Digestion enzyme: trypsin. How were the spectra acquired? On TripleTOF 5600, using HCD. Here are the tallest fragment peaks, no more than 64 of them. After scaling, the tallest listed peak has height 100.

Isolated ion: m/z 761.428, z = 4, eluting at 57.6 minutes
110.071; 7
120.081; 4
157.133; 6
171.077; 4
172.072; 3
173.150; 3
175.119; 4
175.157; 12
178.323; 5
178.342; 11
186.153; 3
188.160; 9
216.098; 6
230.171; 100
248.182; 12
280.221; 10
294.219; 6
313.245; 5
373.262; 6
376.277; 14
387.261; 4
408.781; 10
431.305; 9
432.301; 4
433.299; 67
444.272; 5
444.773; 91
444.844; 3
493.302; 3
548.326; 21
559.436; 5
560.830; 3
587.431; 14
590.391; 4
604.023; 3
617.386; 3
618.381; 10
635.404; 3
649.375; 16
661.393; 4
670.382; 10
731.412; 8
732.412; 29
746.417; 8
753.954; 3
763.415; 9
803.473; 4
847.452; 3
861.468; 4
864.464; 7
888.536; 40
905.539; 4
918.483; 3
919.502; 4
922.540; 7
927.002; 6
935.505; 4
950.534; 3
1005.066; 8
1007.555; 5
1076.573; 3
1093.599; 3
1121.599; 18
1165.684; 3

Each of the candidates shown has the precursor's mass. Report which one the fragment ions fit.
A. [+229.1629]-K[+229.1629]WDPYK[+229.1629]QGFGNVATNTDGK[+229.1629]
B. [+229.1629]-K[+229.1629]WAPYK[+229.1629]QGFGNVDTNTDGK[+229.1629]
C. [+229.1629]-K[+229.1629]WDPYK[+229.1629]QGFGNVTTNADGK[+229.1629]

Option A.

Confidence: 0.99
Marked peaks: {"F immonium": 120.081, "internal-GN": 172.072, "internal-TN": 216.098, "tag ion": 230.171, "b1^2": 294.219, "y1": 376.277, "b2^2": 387.261, "y2": 433.299, "b3^2": 444.773, "b4^2": 493.302, "y3": 548.326, "a1": 559.436, "b1": 587.431, "internal-PYK[+229.1629]": 618.381, "y4": 649.375, "b11^3": 670.382, "y5": 763.415, "y6": 864.464, "b3": 888.536, "y7-NH3": 918.483, "y7": 935.505, "internal-PYK[+229.1629]QGF": 950.534, "b11^2": 1005.066}